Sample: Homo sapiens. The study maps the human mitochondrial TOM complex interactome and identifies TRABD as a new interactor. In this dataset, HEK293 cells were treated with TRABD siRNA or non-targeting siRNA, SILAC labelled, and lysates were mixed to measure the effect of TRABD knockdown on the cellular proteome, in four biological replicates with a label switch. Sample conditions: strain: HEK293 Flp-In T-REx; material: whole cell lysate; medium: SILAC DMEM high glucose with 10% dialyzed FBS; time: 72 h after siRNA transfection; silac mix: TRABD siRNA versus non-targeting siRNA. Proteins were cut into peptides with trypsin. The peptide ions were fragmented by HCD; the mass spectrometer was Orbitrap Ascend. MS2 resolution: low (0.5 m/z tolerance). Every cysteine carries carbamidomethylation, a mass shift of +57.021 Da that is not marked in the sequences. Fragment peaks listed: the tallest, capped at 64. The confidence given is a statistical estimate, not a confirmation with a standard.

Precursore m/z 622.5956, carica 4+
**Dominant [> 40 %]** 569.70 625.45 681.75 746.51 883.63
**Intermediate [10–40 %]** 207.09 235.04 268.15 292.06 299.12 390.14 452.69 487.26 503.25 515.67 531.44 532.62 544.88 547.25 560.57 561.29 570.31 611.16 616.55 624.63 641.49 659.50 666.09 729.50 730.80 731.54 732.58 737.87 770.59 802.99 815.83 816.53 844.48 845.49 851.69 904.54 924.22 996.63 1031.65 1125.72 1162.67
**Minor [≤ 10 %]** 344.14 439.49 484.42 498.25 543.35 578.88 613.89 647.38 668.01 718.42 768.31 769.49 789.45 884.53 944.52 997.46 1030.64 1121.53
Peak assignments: 268.15 is y2 +LK(+8), 641.49 is y5 +FLL, 770.59 is y6 +E, 883.63 is y7 +L, 996.63 is y8 +I, 1125.72 is y9 +E, 484.42 is b4, 647.38 is b5 +Y, 718.42 is b6 +A, 789.45 is b7 +A, 904.54 is b8 +D, 1121.53 is b10 +CG, 561.29 is b10^2+, 625.45 is b11^2+ +Q, 681.75 is b12^2+ +L, 746.51 is b13^2+ +E, 802.99 is b14^2+ +I, 924.22 is b16^2+ +LE, 616.55 is b11-H2O^2+ or b16^3+, 884.53 is y7 isotope
Putative peptide: K(+8)PLHYAADCGQLEILEFLLLK(+8)
Probability correct: 99%
Modified residues: a heavy SILAC label on K1 and a heavy SILAC label on K21 | Chemical formula: C103[13C]12H183N23[15N]4O31S | Matched intensity: 44% | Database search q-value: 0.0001 | Organism: Homo sapiens | Residues the ladder does not order: K1-H4, C9-G10, F17-L19, L20-K21